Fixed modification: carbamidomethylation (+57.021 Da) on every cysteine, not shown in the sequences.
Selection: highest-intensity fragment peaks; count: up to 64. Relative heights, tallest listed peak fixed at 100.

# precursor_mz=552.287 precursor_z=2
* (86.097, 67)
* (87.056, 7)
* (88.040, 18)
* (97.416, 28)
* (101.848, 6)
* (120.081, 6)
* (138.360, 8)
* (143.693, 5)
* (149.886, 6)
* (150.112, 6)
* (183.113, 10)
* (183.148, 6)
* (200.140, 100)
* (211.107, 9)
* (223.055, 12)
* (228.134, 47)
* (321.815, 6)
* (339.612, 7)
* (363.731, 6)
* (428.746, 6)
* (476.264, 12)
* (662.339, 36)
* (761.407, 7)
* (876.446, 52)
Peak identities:
ion	m/z
y4	476.264
y5 +W	662.339
y6 +V	761.407
y7 +D	876.446
b2 +NL	228.134
b2-NH3	211.107
a1	87.056
a2	200.140
imm L/I	86.097
imm D	88.040
Possible sequences:
  NLDVWLMGR 99%
Chemical formula: C49H78N14O13S | Intensity explained: 75% | Cleavages seen: 4 of 8 | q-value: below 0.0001 | Measured neutral mass: 1102.559 Da | Residues the ladder does not order: N1-L2, L6-R9

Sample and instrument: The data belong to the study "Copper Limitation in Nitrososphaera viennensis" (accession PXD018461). Sample organism: Nitrososphaera viennensis EN76. Sample conditions: strain: EN76; material: cells; treatment: copper limitation (TETA chelator); time: 13 days; extract: TRIzol protein extract. Protease: trypsin. The measurements were made on Q Exactive Plus. Peaks come from MaxQuant's processed lists, in which most multiply charged fragments are given as 1+.